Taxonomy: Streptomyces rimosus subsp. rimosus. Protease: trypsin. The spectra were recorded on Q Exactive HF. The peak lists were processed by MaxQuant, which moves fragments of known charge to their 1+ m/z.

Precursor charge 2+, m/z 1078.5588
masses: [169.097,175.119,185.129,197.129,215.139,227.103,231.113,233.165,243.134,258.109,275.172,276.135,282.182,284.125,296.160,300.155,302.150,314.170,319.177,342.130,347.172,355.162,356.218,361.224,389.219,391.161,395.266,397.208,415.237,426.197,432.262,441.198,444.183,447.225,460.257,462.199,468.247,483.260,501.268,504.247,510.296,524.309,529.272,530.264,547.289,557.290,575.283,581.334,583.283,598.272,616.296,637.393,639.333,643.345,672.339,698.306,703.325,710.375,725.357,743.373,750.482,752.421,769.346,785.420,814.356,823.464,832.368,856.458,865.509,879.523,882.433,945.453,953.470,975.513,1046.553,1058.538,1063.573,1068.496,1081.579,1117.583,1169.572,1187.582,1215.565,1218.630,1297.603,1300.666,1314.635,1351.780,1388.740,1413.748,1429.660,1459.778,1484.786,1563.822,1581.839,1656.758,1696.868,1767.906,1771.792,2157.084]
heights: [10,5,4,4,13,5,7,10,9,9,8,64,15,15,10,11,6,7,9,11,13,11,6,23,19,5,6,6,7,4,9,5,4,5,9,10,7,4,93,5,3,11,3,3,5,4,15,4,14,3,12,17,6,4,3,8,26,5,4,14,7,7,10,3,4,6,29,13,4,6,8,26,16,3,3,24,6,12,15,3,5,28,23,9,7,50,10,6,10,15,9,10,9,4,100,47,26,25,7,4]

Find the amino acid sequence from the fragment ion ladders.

Taking the precursor at m/z 1078.5588 with its charge of 2+, we get a neutral mass of 2155.103 Da.

Starting from water plus a proton (19.018), the y series reads from the C-terminus:
y ion 275.172: +256.154 = a gap that may be K + Q (this step gives no order)
y ion 501.268: +226.096 = a gap that may be E + P (this step gives no order)
y ion 616.296: +115.028 = D
y ion 703.325: +87.029 = S
y ion 832.368: +129.043 = E
y ion 945.453: +113.085 = L/I
y ion 1058.538: +113.085 = L/I
y ion 1187.582: +129.044 = E
y ion 1300.666: +113.084 = L/I
y ion 1413.748: +113.082 = L/I
y ion 1484.786: +71.038 = A
y ion 1581.839: +97.053 = P
y ion 1696.868: +115.029 = D
y ion 1767.906: +71.038 = A
Gap between the last y ion and the whole peptide (MH+): 388.20 = an unresolved gap

Reading from the N-terminal end, the b series starts at a proton (1.007):
b ion 276.135: +275.128 = a gap that may be F + Q, or K + M(+15.99) (this step gives no order)
b ion 389.219: +113.084 = L/I
b ion 460.257: +71.038 = A
b ion 575.283: +115.026 = D
b ion 672.339: +97.056 = P
b ion 743.373: +71.034 = A
b ion 856.458: +113.085 = L/I

Sequence with mass gaps: <gap 275.128>LADPALLELLESD<gap 226.096><gap 256.154>. Each L may be isoleucine.

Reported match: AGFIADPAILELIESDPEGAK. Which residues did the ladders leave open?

The gap of 275.128 is AGF, calculated 275.127.
The gap of 226.096 is PE, calculated 226.095.
The gap of 256.154 is GAK, calculated 256.154.
The peptide's calculated mass is 2155.105 Da.

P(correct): 0.99
Fragment ions:
| m/z | ion |
|---|---|
| 169.097 | PA internal |
| 185.129 | IA internal |
| 215.139 | LE-CO internal |
| 227.103 | PE internal |
| 243.134 | LE internal |
| 258.109 | EGA internal |
| 275.172 | y3 |
| 276.135 | b3 |
| 282.182 | PAI internal |
| 284.125 | ADP internal |
| 300.155 | IAD internal |
| 342.130 | DPE internal |
| 355.162 | ADPA internal |
| 356.218 | ILE internal |
| 361.224 | a4 |
| 389.219 | b4 |
| 395.266 | PAIL internal |
| 397.208 | IADP internal |
| 432.262 | a5 |
| 447.225 | FIAD internal |
| 460.257 | b5 |
| 483.260 | y5-H2O |
| 501.268 | y5 |
| 524.309 | PAILE internal |
| 547.289 | a6 |
| 575.283 | b6 |
| 616.296 | y6 |
| 637.393 | PAILEL internal |
| 672.339 | b7 |
| 703.325 | y7 |
| 725.357 | b8-H2O |
| 743.373 | b8 |
| 814.356 | y8-H2O |
| 832.368 | y8 |
| 856.458 | b9 |
| 945.453 | y9 |
| 1058.538 | y10 |
| 1169.572 | y11-H2O |
| 1187.582 | y11 |
| 1300.666 | y12 |
| 1413.748 | y13 |
| 1484.786 | y14 |
| 1563.822 | y15-H2O |
| 1581.839 | y15 |
| 1696.868 | y16 |
| 1767.906 | y17 |